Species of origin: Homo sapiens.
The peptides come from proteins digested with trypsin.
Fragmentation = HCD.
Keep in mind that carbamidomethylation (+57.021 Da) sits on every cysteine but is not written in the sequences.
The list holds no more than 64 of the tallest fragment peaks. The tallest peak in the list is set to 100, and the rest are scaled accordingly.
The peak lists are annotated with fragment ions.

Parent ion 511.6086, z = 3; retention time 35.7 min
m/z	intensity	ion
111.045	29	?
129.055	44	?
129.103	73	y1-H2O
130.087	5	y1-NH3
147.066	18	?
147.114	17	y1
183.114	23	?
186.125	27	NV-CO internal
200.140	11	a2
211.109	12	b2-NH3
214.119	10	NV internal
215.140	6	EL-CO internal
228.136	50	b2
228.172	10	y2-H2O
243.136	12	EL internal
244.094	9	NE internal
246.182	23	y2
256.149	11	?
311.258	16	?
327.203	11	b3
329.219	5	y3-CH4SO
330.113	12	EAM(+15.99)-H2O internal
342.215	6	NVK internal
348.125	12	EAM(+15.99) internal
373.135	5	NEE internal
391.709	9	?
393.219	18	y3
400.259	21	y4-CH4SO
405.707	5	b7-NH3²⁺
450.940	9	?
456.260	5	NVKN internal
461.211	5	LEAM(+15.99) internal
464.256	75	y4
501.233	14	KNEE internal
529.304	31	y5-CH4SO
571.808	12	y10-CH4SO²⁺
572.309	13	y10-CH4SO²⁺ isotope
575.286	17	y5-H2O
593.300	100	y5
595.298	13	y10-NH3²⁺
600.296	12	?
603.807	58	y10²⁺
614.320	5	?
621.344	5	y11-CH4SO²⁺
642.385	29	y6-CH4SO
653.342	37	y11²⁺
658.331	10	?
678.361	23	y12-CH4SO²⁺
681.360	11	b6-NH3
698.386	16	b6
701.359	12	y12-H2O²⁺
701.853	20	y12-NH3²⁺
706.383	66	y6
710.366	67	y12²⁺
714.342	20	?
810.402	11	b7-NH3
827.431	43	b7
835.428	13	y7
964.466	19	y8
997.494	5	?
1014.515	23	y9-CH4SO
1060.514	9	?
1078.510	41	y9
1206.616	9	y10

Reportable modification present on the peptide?
Yes. Present: oxidation on M11.

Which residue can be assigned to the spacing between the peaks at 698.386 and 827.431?
It works out to 129.045, which fits glutamate (E) (residue mass 129.043).

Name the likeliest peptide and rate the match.
INVKNEELEAM(+15.99)VK (0.99)

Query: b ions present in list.
b2, b3, b6 and b7.

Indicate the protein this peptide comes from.
Myosin regulatory light chain 10 (MYL10, Q9BUA6), residues 119 to 131.